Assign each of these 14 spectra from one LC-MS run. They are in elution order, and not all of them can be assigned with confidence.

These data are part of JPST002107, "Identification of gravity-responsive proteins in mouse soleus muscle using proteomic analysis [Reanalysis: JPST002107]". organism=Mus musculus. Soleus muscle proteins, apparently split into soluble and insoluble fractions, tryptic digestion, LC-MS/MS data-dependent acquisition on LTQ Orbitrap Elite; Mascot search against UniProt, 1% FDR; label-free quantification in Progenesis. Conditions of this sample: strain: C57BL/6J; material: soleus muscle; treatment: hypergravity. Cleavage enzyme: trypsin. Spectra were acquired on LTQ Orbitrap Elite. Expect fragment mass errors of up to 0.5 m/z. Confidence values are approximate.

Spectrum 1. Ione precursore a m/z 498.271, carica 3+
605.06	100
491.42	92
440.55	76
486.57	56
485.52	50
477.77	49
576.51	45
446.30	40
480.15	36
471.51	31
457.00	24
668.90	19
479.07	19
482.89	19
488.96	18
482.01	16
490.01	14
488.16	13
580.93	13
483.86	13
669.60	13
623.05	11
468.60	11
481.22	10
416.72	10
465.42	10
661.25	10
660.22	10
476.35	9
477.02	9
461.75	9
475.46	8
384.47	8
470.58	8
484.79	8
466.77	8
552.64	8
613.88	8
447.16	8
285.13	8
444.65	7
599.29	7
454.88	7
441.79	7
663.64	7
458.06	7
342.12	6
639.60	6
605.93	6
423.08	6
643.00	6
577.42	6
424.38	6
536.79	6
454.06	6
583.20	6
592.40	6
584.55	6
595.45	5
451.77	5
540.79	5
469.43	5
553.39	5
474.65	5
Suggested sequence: GVQGPP[Oxidation]GPTGKP[Oxidation]GRR
Confidence in the match: 35%
Competing matches: GVQGPP[Oxidation]GP[Oxidation]TGKPGRR - 10%; something unlisted - 55%
Positional isomers that this scan does not fully resolve.
Neutral mass: 1491.791 Da
Ion assignments for the leading candidate: [(471.51, "y9 2+"), (576.51, "y11 2+"), (605.06, "y12 2+"), (668.90, "y13 2+"), (446.30, "y13 3+"), (285.13, "b3"), (342.12, "b4")]

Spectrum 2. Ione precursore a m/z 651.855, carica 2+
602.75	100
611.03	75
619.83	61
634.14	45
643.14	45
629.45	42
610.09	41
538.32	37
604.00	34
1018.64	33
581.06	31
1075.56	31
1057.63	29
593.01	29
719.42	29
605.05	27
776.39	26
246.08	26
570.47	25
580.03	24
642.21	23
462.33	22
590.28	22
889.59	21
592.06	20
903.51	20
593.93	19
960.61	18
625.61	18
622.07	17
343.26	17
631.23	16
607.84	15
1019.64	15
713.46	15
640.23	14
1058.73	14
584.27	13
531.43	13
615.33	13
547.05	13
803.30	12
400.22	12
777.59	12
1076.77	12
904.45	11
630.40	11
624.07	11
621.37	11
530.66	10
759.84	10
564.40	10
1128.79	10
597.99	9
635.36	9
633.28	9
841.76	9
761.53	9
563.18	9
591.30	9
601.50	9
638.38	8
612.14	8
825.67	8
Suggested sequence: VKD[Carbamidomethyl]ALEKSEAR
Confidence in the match: 35%
Competing matches: VKDALE[Carbamidomethyl]KSEAR - 30%; something unlisted - 35%
Positional isomers that this scan does not fully resolve.
Neutral mass: 1301.695 Da
Ion assignments for the leading candidate: [(246.08, "y2"), (462.33, "y4"), (590.28, "y5"), (719.42, "y6"), (903.51, "y8"), (1075.56, "y9"), (538.32, "y9 2+"), (602.75, "y10 2+"), (400.22, "b3"), (584.27, "b5"), (713.46, "b6"), (1057.63, "b9"), (1128.79, "b10"), (643.14, "prec-H2O 2+"), (591.30, "y5 isotope"), (904.45, "y8 isotope"), (1058.73, "b9 isotope")]

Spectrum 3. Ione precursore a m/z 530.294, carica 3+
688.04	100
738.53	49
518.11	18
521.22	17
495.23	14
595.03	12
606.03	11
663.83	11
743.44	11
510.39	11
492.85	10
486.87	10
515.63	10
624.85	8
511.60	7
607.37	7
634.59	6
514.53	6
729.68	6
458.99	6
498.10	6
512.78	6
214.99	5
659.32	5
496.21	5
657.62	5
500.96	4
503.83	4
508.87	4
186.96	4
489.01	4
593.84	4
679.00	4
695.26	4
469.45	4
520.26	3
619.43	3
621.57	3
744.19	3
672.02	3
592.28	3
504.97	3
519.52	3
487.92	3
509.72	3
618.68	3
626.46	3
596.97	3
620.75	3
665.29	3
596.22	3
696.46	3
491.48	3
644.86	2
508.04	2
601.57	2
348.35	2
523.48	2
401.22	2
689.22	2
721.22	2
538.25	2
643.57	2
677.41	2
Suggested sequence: not identified
Neutral mass: 1587.860 Da

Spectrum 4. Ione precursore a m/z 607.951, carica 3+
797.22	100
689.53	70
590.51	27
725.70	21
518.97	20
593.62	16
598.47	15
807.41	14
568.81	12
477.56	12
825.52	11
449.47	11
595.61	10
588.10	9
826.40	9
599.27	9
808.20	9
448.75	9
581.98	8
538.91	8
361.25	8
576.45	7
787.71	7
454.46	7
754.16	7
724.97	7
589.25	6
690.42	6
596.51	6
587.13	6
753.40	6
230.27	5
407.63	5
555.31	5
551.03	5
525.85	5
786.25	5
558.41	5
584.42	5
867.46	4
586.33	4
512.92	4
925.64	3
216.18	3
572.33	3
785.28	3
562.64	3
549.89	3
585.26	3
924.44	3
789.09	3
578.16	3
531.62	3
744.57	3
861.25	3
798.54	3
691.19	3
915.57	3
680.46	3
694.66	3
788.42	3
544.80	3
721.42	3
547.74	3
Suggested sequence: TQSKPEDEADEW[Trp->Kynurenin]ARR
Confidence in the match: 80%
Competing matches: something unlisted - 20%
Neutral mass: 1820.831 Da
Ion assignments: [(721.42, "y5"), (518.97, "y8 2+"), (576.45, "y9 2+"), (689.53, "y11 2+"), (753.40, "y12 2+"), (797.22, "y13 2+"), (786.25, "b7"), (449.47, "b8-H2O 2+")]

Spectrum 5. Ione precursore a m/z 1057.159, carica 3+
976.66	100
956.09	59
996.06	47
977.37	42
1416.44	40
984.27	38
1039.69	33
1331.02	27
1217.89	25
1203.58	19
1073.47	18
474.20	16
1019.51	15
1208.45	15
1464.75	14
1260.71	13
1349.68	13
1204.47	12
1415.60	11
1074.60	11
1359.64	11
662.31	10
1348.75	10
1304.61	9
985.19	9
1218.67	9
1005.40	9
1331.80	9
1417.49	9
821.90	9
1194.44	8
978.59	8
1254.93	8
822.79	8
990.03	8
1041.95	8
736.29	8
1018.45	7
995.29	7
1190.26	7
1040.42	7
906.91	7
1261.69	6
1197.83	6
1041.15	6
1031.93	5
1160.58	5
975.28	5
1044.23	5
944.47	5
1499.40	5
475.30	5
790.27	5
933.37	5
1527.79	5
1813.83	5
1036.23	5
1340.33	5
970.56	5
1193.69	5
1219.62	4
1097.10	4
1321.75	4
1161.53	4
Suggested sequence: GGAGPP[Oxidation]GPEGGKGPAGPP[Oxidation]GPP[Oxidation]GASGSP[Oxidation]GLQGMP[Oxidation]GER
Confidence in the match: 35%
Competing matches: something unlisted - 65%
Neutral mass: 3168.455 Da
Ion assignments: [(474.20, "y4"), (662.31, "y6"), (790.27, "y7"), (1073.47, "y10"), (1304.61, "y13"), (821.90, "y17 2+"), (906.91, "y19 2+"), (984.27, "y21 2+"), (1019.51, "y22 2+"), (1217.89, "y27 2+"), (1331.02, "y29 2+"), (976.66, "y32 3+"), (736.29, "b9"), (1203.58, "b15"), (1260.71, "b16"), (933.37, "b23 2+"), (977.37, "b24 2+"), (1005.40, "b25 2+"), (1348.75, "b32 2+"), (1321.75, "y29-H2O 2+"), (1018.45, "b13-NH3"), (1415.60, "y15-NH3 or y31 2+"), (475.30, "y4 isotope"), (1074.60, "y10 isotope"), (1204.47, "b15 isotope"), (1261.69, "b16 isotope")]

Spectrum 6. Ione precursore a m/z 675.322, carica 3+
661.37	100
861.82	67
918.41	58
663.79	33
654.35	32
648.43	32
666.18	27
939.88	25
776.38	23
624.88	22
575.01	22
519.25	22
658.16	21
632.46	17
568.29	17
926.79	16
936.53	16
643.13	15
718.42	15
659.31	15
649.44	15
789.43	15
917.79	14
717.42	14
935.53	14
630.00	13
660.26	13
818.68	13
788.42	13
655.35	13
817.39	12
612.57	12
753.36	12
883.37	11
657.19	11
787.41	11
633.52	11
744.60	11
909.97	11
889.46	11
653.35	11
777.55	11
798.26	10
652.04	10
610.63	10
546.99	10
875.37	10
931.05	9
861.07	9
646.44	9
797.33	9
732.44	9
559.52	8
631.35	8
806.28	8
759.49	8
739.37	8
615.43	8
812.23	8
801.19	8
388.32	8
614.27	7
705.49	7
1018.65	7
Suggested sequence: AMKDEEK[Carbamyl]MELQEMQLK
Confidence in the match: 50%
Competing matches: [Carbamyl]-AMKDEEKMELQEMQLK - 30%; AMK[Carbamyl]DEEKMELQEMQLK - 5%; something unlisted - 15%
Positional isomers that this scan does not fully resolve.
Species: Mus musculus | Neutral mass: 2022.944 Da
Ion assignments for the leading candidate: [(388.32, "y3"), (519.25, "y4"), (648.43, "y5"), (776.38, "y6"), (889.46, "y7"), (1018.65, "y8"), (875.37, "b7"), (568.29, "b9 2+"), (624.88, "b10 2+"), (753.36, "b12 2+"), (649.44, "y5 isotope"), (777.55, "y6 isotope")]

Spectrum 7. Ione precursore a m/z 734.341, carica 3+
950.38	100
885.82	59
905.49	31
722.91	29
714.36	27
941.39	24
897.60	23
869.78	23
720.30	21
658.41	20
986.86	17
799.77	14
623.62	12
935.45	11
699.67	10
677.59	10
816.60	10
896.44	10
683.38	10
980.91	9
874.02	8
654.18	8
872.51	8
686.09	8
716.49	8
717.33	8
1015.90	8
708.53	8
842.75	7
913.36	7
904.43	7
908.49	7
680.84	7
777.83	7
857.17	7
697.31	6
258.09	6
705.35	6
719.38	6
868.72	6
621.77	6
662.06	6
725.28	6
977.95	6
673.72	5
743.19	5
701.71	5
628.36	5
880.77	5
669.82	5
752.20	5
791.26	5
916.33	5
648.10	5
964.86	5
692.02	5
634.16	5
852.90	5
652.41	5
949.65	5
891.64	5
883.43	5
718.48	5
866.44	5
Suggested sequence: K[Carbamyl]MEGDLNEMEIQLNHSNR
Confidence in the match: 90%
Competing matches: -
Matched intensity: 28% | Cleavages seen: 3 of 17 | Neutral mass: 2200.001 Da
Ion assignments: [(799.77, "y13 2+"), (885.82, "y15 2+"), (950.38, "y16 2+"), (658.41, "b11-H2O 2+"), (677.59, "y17 3+ or y11-NH3 2+")]

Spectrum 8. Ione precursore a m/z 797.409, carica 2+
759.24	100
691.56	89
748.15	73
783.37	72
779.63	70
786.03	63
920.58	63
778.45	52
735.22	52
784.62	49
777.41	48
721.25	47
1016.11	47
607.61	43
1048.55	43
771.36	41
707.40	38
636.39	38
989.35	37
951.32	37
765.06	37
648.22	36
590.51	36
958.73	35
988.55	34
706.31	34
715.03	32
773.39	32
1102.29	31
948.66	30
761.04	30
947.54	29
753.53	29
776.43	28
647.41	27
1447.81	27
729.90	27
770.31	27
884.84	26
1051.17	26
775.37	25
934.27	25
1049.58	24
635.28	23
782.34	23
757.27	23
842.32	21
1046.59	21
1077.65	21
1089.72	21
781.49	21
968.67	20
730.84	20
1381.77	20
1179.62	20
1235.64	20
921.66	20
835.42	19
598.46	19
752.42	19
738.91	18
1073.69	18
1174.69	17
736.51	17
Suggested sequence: VLSN[Deamidated]MGAHFGGYLVK
Confidence in the match: 95%
Competing matches: -
Matched intensity: 25% | Cleavages seen: 9 of 14 | Species: Mus musculus | Neutral mass: 1592.803 Da
Ion assignments: [(636.39, "y6"), (783.37, "y7"), (920.58, "y8"), (1048.55, "y10"), (1179.62, "y11"), (590.51, "y11 2+"), (1381.77, "y13"), (691.56, "y13 2+"), (748.15, "y14 2+"), (1235.64, "b12"), (1447.81, "b14"), (921.66, "y8 isotope"), (1049.58, "y10 isotope")]

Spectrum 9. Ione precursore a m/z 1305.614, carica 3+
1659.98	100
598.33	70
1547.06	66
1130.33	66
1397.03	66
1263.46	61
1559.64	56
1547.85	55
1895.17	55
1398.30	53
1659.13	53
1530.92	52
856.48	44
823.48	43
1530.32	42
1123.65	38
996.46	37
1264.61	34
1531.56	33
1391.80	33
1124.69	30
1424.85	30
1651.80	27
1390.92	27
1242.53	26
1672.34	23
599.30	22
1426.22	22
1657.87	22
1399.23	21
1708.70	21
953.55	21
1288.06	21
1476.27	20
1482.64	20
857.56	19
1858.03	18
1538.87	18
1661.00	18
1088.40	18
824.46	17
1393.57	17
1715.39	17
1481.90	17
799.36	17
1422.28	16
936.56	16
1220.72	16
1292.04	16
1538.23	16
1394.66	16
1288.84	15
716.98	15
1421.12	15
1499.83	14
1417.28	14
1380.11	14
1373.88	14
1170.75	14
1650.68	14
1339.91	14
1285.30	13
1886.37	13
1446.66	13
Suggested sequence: GRTGDSGPAGPP[Oxidation]GP[Oxidation]PGPP[Oxidation]GPP[Oxidation]GPPSGGYDFSFLPQPPQEK
Confidence in the match: 10%
Competing matches: GRTGDSGPAGPP[Oxidation]GPP[Oxidation]GP[Oxidation]PGPP[Oxidation]GPPSGGYDFSFLPQPPQEK - 10%; GRTGDSGPAGPP[Oxidation]GP[Oxidation]P[Oxidation]GPPGPP[Oxidation]GPPSGGYDFSFLPQPPQEK - 5%; GRTGDSGPAGPP[Oxidation]GPPGP[Oxidation]P[Oxidation]GPP[Oxidation]GPPSGGYDFSFLPQPPQEK - 5%; something unlisted - 70%
Positional isomers that this scan does not fully resolve.
Neutral mass: 3913.820 Da
Ion assignments for the leading candidate: [(598.33, "y5"), (823.48, "y7"), (936.56, "y8"), (1170.75, "y10"), (716.98, "y12 2+"), (1263.46, "y24 2+"), (1292.04, "y25 2+"), (1397.03, "y27 2+"), (1530.32, "y30 2+"), (799.36, "b9"), (856.48, "b10"), (953.55, "b11"), (1123.65, "b13"), (1657.87, "b19"), (1242.53, "b28 2+"), (1547.06, "b33 2+"), (1659.13, "b35 2+"), (599.30, "y5 isotope"), (824.46, "y7 isotope"), (857.56, "b10 isotope"), (1124.69, "b13 isotope")]

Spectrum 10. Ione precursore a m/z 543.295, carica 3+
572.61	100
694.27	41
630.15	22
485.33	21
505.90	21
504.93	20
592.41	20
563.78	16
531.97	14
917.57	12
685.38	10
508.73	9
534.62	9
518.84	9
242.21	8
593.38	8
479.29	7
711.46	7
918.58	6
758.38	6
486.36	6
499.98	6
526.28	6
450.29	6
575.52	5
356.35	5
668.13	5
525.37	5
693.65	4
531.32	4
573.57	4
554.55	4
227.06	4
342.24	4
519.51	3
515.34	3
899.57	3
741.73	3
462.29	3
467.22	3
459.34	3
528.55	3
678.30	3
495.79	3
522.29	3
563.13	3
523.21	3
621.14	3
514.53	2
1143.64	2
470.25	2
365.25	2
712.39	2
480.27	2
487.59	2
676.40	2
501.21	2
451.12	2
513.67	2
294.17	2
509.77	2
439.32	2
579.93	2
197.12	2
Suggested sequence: LKGADPEE[Dehydrated]TILNAFK
Confidence in the match: 45%
Competing matches: LKGADPEET[Dehydrated]ILNAFK - 40%
Positional isomers that this scan does not fully resolve.
Species: Mus musculus | Neutral mass: 1626.863 Da
Ion assignments for the leading candidate: [(294.17, "y2"), (365.25, "y3"), (479.29, "y4"), (592.41, "y5"), (917.57, "y8"), (459.34, "y8 2+"), (1143.64, "y10"), (572.61, "y10 2+"), (630.15, "y11 2+"), (694.27, "y13 2+"), (505.90, "y14 3+"), (242.21, "b2"), (485.33, "b5"), (711.46, "b7"), (356.35, "b7 2+"), (518.84, "b10 2+"), (899.57, "y8-H2O"), (563.78, "y10-NH3 2+ or y10-H2O 2+"), (480.27, "y4 isotope"), (486.36, "b5 isotope"), (593.38, "y5 isotope"), (712.39, "b7 isotope"), (918.58, "y8 isotope")]

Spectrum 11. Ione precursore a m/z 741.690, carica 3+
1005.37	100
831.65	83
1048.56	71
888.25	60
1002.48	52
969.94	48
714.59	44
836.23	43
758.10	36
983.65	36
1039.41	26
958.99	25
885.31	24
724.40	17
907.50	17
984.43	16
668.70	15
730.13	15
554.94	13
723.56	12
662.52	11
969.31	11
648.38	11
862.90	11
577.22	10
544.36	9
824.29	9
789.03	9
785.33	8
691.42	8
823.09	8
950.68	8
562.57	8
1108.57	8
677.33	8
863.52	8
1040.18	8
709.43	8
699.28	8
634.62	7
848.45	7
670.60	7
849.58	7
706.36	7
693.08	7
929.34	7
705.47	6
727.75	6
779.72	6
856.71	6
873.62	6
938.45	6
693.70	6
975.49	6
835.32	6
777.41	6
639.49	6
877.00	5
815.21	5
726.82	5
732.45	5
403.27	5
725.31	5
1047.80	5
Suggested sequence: no reliable match
Neutral mass: 2222.048 Da

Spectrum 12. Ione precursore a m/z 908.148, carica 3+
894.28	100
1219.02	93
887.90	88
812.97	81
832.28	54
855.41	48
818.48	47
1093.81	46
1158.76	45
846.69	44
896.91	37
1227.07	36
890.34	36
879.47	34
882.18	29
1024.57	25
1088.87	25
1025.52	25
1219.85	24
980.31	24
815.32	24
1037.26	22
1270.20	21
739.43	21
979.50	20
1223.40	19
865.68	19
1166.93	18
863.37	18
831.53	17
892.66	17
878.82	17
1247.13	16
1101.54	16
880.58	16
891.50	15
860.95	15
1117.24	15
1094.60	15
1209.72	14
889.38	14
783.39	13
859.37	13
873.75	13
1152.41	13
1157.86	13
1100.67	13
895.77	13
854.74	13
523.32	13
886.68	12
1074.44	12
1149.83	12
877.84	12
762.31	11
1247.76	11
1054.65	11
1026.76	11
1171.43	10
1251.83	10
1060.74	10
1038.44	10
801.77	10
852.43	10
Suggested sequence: GATPYGGVKLEDLIVK[Carbamidomethyl]DGLTDVYNK
Confidence in the match: 20%
Competing matches: GATPYGGVKLED[Carbamidomethyl]LIVKDGLTDVYNK - 20%; GATPYGGVKLE[Carbamidomethyl]DLIVKDGLTDVYNK - 20%; GATPYGGVK[Carbamidomethyl]LEDLIVKDGLTDVYNK - 5%; something unlisted - 35%
Positional isomers that this scan does not fully resolve.
Neutral mass: 2721.422 Da
Ion assignments for the leading candidate: [(523.32, "y4"), (739.43, "y6"), (852.43, "y7"), (1024.57, "y9"), (1209.72, "y10"), (890.34, "y15 2+"), (1088.87, "y19 2+"), (1117.24, "y20 2+"), (1247.13, "y22 2+"), (831.53, "b9"), (1100.67, "b21 2+")]

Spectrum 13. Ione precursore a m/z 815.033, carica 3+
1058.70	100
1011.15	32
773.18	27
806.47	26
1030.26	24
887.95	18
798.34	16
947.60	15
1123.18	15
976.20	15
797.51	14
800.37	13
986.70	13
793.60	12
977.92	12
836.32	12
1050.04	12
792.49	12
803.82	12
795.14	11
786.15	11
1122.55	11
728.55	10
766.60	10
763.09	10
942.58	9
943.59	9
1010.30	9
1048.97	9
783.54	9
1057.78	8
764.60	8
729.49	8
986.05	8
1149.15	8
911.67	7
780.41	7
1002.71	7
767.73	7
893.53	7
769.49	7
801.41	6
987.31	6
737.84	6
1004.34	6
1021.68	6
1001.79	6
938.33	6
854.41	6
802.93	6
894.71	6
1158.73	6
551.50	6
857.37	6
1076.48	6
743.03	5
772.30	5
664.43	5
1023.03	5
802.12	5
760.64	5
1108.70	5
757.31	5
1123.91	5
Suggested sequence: AGAEGSSNVFSMFDQTQIQEFK, carrying a sodium ion in place of a proton (+21.982 Da) at an undetermined site
Confidence in the match: 90%
Competing matches: -
Species: Mus musculus | Neutral mass: 2442.077 Da
Ion assignments: [(664.43, "y5"), (792.49, "y6"), (893.53, "y7"), (1021.68, "y8"), (836.32, "y13 2+"), (942.58, "y15 2+"), (986.05, "y16 2+"), (1122.55, "y19 2+"), (773.18, "b9"), (1011.15, "b19 2+")]

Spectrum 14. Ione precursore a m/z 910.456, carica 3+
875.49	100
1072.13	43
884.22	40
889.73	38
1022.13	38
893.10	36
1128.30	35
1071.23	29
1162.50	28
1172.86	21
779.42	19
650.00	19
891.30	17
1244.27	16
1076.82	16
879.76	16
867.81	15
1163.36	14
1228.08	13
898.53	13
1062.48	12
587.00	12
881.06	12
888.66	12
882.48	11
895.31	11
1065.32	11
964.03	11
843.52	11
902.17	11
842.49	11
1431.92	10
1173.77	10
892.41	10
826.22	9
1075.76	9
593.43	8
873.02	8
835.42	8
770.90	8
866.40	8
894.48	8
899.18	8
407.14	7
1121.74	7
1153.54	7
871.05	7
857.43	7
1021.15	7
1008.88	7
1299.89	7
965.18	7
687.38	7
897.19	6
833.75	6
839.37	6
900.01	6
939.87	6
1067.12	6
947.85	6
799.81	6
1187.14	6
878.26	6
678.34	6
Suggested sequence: YYRSPW[Trp->Kynurenin]EQAIGSDPELLEALYPK
Confidence in the match: 35%
Competing matches: something unlisted - 65%
Neutral mass: 2728.346 Da
Ion assignments: [(407.14, "y3"), (1075.76, "y9"), (1172.86, "y10"), (587.00, "y10 2+"), (1431.92, "y13"), (857.43, "b6"), (593.43, "b9 2+"), (650.00, "b10 2+"), (678.34, "b11 2+"), (779.42, "b13 2+"), (1162.50, "b20 2+"), (839.37, "b6-H2O"), (1173.77, "y10 isotope")]